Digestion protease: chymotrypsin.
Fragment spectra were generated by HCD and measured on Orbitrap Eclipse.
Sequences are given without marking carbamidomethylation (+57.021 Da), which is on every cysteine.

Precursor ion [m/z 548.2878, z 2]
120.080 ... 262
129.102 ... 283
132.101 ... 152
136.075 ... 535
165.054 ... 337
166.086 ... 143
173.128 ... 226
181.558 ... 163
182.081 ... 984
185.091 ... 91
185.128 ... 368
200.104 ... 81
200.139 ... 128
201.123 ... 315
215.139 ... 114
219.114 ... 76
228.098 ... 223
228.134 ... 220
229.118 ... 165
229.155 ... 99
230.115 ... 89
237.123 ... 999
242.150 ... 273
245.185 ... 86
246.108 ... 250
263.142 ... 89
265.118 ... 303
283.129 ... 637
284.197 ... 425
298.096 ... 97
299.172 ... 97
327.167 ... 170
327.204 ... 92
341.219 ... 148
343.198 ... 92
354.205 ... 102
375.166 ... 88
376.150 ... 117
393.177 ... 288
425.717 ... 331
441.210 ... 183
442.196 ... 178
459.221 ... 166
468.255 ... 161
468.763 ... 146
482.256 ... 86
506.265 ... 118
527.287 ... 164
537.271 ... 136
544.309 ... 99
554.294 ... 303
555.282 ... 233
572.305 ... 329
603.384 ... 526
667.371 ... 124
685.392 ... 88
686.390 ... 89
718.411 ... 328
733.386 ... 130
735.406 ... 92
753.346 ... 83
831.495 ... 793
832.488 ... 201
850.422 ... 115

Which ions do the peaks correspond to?
182.08 -> y1 +Y; 283.13 -> y2 +T; 246.11 -> b3 +SGT; 459.22 -> b5 +VN; 572.31 -> b6 +I; 685.39 -> b7 +L; 265.12 -> y2-H2O; 393.18 -> y3-H2O; 506.27 -> y4-H2O; 733.39 -> y6-H2O; 228.10 -> b3-H2O; 327.17 -> b4-H2O; 441.21 -> b5-H2O; 442.20 -> b5-NH3; 554.29 -> b6-H2O; 555.28 -> b6-NH3; 544.31 -> a6; 327.20 -> internal-VNI; 341.22 -> internal-NIL; 343.20 -> internal-LQT; 136.08 -> imm Y

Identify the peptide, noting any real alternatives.
SGTVNILQTY, 0.99

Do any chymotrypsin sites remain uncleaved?
Total missed: 1 (after L7).

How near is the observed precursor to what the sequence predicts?
Error in ppm: +0.2 (calculated m/z 548.2877).

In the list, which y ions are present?
y1 and y2.